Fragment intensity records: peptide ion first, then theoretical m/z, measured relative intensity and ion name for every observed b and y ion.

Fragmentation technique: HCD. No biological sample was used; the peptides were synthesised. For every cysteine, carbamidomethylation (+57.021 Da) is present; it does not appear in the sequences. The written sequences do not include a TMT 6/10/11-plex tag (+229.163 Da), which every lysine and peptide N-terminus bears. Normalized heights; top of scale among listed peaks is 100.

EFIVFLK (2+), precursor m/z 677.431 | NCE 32
- '619.365' '100' "b3"
- '636.428' '100' "y3"
- '735.497' '100' "y4"
- '718.434' '91' "b4"
- '359.213' '87' "b1"
- '506.281' '75' "b2"
- '376.276' '69' "y1"
- '995.649' '56' "y6"
- '489.360' '48' "y2"
- '865.502' '47' "b5"
- '848.581' '42' "y5"
- '978.586' '31' "b6"

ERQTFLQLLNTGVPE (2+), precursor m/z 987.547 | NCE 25
- '865.494' '100' "b13++"
- '245.113' '82' "y2"
- '815.959' '35' "b12++"
- '787.449' '8' "b11++"
- '736.925' '7' "b10++"
- '679.903' '5' "b9++"
- '344.182' '3' "y3"
- '623.361' '3' "b8++"
- '566.819' '2' "b7++"
- '359.213' '1' "b1"
- '914.020' '1' "b14++"
- '1004.573' '1' "b6"
- '1132.631' '1' "b7"
- '1245.715' '1' "b8"
- '1358.799' '1' "b9"

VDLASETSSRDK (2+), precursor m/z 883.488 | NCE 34
- '444.266' '100' "b2"
- '376.276' '59' "y1"
- '1322.711' '38' "y10"
- '329.239' '24' "b1"
- '557.350' '24' "b3"
- '922.516' '21' "y6"
- '1209.627' '18' "y9"
- '628.387' '17' "b4"
- '661.859' '17' "y10++"
- '1437.738' '16' "y11"
- '844.461' '14' "b6"
- '1138.590' '14' "y8"
- '491.303' '13' "y2"
- '1390.701' '13' "b11"
- '695.854' '10' "b11++"
- '715.419' '9' "b5"
- '821.468' '8' "y5"
- '638.341' '5' "b10++"
- '1051.558' '5' "y7"
- '734.436' '4' "y4"
- '945.509' '4' "b7"
- '719.373' '3' "y11++"
- '1275.674' '3' "b10"

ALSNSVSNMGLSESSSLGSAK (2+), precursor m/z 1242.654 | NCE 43
- '301.207' '100' "b1"
- '702.398' '55' "b5"
- '414.291' '52' "b2"
- '376.276' '47' "y1"
- '615.366' '42' "b4"
- '591.366' '41' "y4"
- '501.323' '32' "b3"
- '447.313' '27' "y2"
- '801.467' '25' "b6"
- '534.345' '21' "y3"
- '1002.542' '21' "b8"
- '888.499' '15' "b7"
- '704.450' '13' "y5"
- '965.547' '13' "y8"
- '791.482' '12' "y6"
- '878.514' '10' "y7"
- '1181.621' '7' "y10"
- '1190.604' '7' "b10"
- '1133.582' '6' "b9"
- '1094.589' '4' "y9"
- '1351.727' '4' "y12"
- '1303.688' '3' "b11"
- '1482.767' '2' "y13"

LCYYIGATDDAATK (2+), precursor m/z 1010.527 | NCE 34
- '829.412' '100' "b4"
- '1078.558' '89' "y9"
- '619.398' '85' "y4"
- '942.496' '84' "b5"
- '666.348' '65' "b3"
- '376.276' '55' "y1"
- '343.254' '54' "b1"
- '503.285' '50' "b2"
- '734.425' '49' "y5"
- '477.323' '46' "y2"
- '1401.656' '38' "b10"
- '1191.642' '36' "y10"
- '1354.705' '30' "y11"
- '950.499' '27' "y7"
- '1286.629' '27' "b9"
- '999.517' '24' "b6"
- '548.361' '23' "y3"
- '1021.536' '22' "y8"
- '1070.554' '22' "b7"
- '849.452' '21' "y6"
- '1543.730' '14' "b12"
- '1171.602' '10' "b8"
- '1517.769' '10' "y12"
- '1677.799' '8' "y13"

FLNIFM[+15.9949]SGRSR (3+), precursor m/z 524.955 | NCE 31
- '604.366' '100' "b3"
- '717.450' '86' "b4"
- '175.119' '14' "y1"
- '377.239' '14' "b1"
- '490.323' '14' "b2"
- '562.306' '14' "y5"

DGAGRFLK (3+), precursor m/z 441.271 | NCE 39
- '489.308' '100' "y7++"
- '345.197' '97' "b1"
- '376.276' '82' "y1"
- '343.693' '38' "b5++"
- '636.428' '24' "y3"
- '473.256' '19' "b3"
- '489.360' '18' "y2"
- '530.277' '14' "b4"
- '402.219' '13' "b2"
- '417.227' '5' "b6++"
- '473.769' '5' "b7++"
- '425.279' '3' "y5++"
- '460.798' '3' "y6++"
- '396.768' '2' "y4++"